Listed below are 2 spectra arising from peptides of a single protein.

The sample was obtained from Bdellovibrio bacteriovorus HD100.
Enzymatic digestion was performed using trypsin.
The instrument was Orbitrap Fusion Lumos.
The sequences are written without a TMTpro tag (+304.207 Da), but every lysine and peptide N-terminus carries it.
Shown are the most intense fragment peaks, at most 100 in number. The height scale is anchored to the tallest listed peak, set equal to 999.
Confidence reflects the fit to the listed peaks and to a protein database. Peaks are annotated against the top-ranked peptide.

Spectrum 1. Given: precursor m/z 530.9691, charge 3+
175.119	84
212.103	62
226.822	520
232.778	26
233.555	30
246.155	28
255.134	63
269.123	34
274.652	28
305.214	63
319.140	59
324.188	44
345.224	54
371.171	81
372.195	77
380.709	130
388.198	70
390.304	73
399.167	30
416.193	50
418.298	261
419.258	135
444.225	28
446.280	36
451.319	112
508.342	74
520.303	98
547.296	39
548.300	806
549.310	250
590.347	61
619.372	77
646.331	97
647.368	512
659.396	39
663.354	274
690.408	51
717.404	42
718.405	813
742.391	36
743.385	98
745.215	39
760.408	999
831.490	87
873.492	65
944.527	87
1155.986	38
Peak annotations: y1 +R at 175.119, y2 +A at 246.155, y3 +V at 345.224, y5 +GF at 549.310, y6 +N at 663.354, y7 +P at 760.408, y7 2+ at 380.709, y8 +L at 873.492, y9 +A at 944.527, b1 +N at 419.258, b2 +E at 548.300, b3 +V at 647.368, b4 +A at 718.405, b5 +L at 831.490, y6-NH3 at 646.331, y7-NH3 at 743.385, y7-NH3 2+ at 372.195, a2 at 520.303, a3 at 619.372, a4 at 690.408, internal-PN at 212.103, internal-PNG at 269.123, internal-NGF at 319.140, internal-PNGF at 416.193, intact tag at 305.214
Ranked matches: {"NEVALPNGFVAR": 0.99}

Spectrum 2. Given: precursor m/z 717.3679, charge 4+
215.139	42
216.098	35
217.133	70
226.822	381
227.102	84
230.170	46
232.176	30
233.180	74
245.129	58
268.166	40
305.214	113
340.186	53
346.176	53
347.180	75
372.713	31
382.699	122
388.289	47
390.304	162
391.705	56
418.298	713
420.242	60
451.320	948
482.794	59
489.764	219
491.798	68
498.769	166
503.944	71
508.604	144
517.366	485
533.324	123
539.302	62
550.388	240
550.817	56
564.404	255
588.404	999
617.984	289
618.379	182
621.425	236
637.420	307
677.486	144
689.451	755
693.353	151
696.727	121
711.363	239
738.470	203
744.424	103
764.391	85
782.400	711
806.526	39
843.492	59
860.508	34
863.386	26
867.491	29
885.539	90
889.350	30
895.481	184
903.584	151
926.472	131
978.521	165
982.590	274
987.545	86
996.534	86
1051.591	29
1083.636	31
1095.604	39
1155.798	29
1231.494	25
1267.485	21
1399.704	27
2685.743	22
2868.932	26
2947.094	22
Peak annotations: y1 +K at 451.320, y2 +V at 550.388, y3 +S at 637.420, y4 +T at 738.470, y5 +F at 885.539, y6 +P at 982.590, y6 2+ at 491.798, y7 +T at 1083.636, b1 +D at 420.242, b4 +FGS at 711.363, b5 +A at 782.400, b6 +I at 895.481, b7 +T at 996.534, b8 +V at 1095.604, y6-H2O 2+ at 482.794, b4-H2O at 693.353, b5-H2O at 764.391, b7-H2O at 978.521, a6 at 867.491, internal-GSA at 216.098, internal-TPF at 346.176, intact tag at 305.214
Ranked matches: {"DFGSAITVGSDGEENTPFTSVK": 0.99}

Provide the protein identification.
Uncharacterized protein (Bd1448, Q6MN17).

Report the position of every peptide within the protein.
NEVALPNGFVAR (87-98), DFGSAITVGSDGEENTPFTSVK (635-656).

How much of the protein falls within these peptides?
In residues: 34 of 943, or 4%.